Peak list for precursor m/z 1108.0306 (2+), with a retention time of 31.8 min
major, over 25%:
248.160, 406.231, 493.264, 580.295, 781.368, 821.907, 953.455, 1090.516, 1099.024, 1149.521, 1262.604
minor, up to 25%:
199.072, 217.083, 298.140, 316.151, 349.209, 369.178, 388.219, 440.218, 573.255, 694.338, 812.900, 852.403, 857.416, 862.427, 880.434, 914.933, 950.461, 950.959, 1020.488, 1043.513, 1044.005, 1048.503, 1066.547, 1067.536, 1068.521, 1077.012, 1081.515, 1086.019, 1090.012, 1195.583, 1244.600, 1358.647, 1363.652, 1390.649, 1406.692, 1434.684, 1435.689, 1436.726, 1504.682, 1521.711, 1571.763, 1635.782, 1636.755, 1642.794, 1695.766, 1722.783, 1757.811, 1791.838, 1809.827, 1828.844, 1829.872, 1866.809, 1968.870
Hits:
- ESVAADAGRYEITASNSSGTTK | 99%
Elemental formula: C90H147N27O38; Calculated mass: 2214.0400 Da; Matched intensity: 82%; Bonds covered: 19 of 21; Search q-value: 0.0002; Stretches of unproven order: G8-R9, T21-K22
Peak annotations:
248.160	y2
349.209	y3
406.231	y4
493.264	y5
580.295	y6
694.338	y7
781.368	y8
852.403	y9
953.455	y10
1066.547	y11
1195.583	y12
1358.647	y13
1571.763	y15
1642.794	y16
821.907	y16++
1757.811	y17
1828.844	y18
914.933	y18++
950.461	y19++
1043.513	y21++
217.083	b2
316.151	b3
573.255	b6
857.416	b9
1020.488	b10
1149.521	b11
1262.604	b12
1363.652	b13
1434.684	b14
1521.711	b15
1635.782	b16
1722.783	b17
1809.827	b18
388.219	y4-H2O
812.900	y16-H2O++
199.072	b2-H2O
298.140	b3-H2O
369.178	b4-H2O
440.218	b5-H2O
1244.600	b12-H2O
1504.682	b15-NH3
1791.838	b18-H2O
1406.692	a14
1099.024	parent-H2O++
950.959	y19++ isotope
1044.005	y21++ isotope
1435.689	b14 isotope

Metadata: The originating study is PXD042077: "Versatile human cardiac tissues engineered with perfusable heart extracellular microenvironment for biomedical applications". Species: Sus scrofa domesticus. Sample details: material: decellularized heart extracellular matrix hydrogel. The protein sample was treated with trypsin for digestion. The instrument was Q Exactive HF, and the fragmentation method was HCD.